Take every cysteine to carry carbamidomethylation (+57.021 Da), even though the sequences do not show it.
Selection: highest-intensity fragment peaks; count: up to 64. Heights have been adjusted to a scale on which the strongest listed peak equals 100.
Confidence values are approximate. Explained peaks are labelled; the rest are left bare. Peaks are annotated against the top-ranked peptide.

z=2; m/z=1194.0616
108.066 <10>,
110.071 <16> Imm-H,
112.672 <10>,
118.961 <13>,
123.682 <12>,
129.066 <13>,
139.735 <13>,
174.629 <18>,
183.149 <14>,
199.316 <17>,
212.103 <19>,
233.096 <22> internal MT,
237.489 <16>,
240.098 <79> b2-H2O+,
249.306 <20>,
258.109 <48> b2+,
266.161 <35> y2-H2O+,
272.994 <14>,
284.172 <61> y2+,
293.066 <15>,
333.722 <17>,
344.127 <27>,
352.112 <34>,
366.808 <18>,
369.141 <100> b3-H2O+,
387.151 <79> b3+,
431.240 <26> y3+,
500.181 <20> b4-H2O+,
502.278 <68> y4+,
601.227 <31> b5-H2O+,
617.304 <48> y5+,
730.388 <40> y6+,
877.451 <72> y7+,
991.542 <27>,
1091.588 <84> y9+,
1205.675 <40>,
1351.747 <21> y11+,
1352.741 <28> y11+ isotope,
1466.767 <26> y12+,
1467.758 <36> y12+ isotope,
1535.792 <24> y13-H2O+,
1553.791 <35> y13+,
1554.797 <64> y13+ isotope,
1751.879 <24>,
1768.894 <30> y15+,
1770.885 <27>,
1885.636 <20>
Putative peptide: EQEMTSQSDFITLFIDAFHK
ID confidence: 0.99
Calculated monoisotopic mass: 2386.1151 Da; Bond coverage: 13 of 19; Precursor neutral mass: 2386.109 Da; Order taken from the database: E1-Q2, M4-T5, S6-Q7, F10-I11, T12-L13, H19-K20

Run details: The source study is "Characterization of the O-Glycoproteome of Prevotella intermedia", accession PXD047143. Taxonomy: Prevotella intermedia ATCC 25611 = DSM 20706. Sample conditions: strain: ATCC 25611. enzyme=trypsin. The measurements were made on Orbitrap Fusion Lumos.